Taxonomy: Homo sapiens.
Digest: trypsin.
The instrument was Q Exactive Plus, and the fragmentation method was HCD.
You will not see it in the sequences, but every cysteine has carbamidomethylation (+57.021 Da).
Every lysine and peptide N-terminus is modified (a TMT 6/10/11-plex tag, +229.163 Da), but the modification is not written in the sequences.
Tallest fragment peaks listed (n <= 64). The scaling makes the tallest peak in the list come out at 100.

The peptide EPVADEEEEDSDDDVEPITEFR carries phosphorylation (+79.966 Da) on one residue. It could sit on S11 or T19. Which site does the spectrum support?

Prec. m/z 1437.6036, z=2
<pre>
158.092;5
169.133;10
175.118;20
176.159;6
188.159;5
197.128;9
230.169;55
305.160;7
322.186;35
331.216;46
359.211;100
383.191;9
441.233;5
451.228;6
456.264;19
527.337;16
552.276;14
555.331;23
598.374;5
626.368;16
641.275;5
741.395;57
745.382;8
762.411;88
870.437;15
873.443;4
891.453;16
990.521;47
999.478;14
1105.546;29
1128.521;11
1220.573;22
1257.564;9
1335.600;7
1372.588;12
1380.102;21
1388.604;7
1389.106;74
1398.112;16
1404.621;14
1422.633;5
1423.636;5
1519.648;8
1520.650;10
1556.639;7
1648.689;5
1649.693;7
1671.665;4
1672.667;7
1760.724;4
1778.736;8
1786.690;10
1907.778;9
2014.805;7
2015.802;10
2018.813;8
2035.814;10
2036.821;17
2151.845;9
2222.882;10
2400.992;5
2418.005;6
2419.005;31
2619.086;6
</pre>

Ion evidence (y6 at 762.411, y8 at 990.521 and y9 at 1105.546) fits S11, not T19. The answer is S11, corresponding to EPVADEEEEDS[Phospho]DDDVEPITEFR.

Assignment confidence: very high
Peaks accounted for:
m/z 175.118: y1 +R
m/z 322.186: y2 +F
m/z 451.228: y3 +E
m/z 552.276: y4 +T
m/z 762.411: y6 +PI
m/z 891.453: y7 +E
m/z 990.521: y8 +V
m/z 1105.546: y9 +D
m/z 1220.573: y10 +D
m/z 1335.600: y11 +D
m/z 359.211: b1 +E
m/z 456.264: b2 +P
m/z 555.331: b3 +V
m/z 626.368: b4 +A
m/z 741.395: b5 +D
m/z 870.437: b6 +E
m/z 999.478: b7 +E
m/z 1128.521: b8 +E
m/z 1257.564: b9 +E
m/z 1372.588: b10 +D
m/z 158.092: y1-NH3
m/z 305.160: y2-NH3
m/z 745.382: y6-NH3
m/z 873.443: y7-H2O
m/z 1404.621: y12-H3PO4
m/z 1519.648: y13-H3PO4
m/z 1648.689: y14-H3PO4
m/z 2035.814: y17-H3PO4
m/z 2418.005: y21-H3PO4
m/z 1556.639: b12-H3PO4
m/z 1671.665: b13-H3PO4
m/z 1786.690: b14-H3PO4
m/z 2014.805: b16-H3PO4
m/z 331.216: a1
m/z 527.337: a3
m/z 598.374: a4
m/z 1388.604: precursor-H3PO4 2+
m/z 169.133: int. PV-CO
m/z 197.128: int. PV
m/z 383.191: int. PVAD
m/z 441.233: int. EPIT
m/z 641.275: int. PVADEE
m/z 230.169: whole tag
m/z 1520.650: y13-H3PO4 iso1
m/z 1649.693: y14-H3PO4 iso1
m/z 1672.667: b13-H3PO4 iso1
m/z 2015.802: b16-H3PO4 iso1
m/z 2036.821: y17-H3PO4 iso1